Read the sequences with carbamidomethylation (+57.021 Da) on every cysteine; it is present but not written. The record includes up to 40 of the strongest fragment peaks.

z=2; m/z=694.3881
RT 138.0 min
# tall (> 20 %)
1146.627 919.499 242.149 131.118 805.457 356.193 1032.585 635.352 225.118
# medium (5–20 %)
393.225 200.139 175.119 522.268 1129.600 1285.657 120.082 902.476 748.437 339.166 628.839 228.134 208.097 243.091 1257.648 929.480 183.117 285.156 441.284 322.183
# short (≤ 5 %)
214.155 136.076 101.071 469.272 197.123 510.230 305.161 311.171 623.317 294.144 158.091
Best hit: LQNINGIIEAFR (near certain, 99%)
Calculated mass: 1386.7619 Da
Precursor mass error: -0.2 ppm
Matched intensity: 82%
Bond coverage: 10 of 11
Protein match: Cornulin (CRNN, Q9UBG3)
Position in protein: 5-16
Measured neutral mass: 1386.762 Da
Peptide ends: one end was not made by the enzyme
Residues whose order the peaks leave open: L1-Q2
Assignments: 1146.627 -> y10 | 919.499 -> y8 | 242.149 -> b2 | 805.457 -> y7 | 356.193 -> b3 | 1032.585 -> y9 | 635.352 -> y5 | 393.225 -> y3 | 200.139 -> int NI-CO | 175.119 -> y1 | 522.268 -> y4 | 1129.600 -> y10-NH3 | 120.082 -> imm F | 902.476 -> y8-NH3 | 748.437 -> y6 | 339.166 -> b3-NH3 | 628.839 -> y11-H2O²⁺ | 228.134 -> int NI | 1257.648 -> y11-NH3 | 285.156 -> int ING | 441.284 -> a4 | 322.183 -> y2 | 214.155 -> a2 | 101.071 -> imm Q | 469.272 -> b4 | 305.161 -> y2-NH3 | 623.317 -> b6-NH3 | 158.091 -> y1-NH3

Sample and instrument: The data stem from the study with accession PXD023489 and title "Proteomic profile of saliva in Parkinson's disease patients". The sample was obtained from Homo sapiens. Sample details: material: saliva. Digested with trypsin. Acquisition was done on Q Exactive.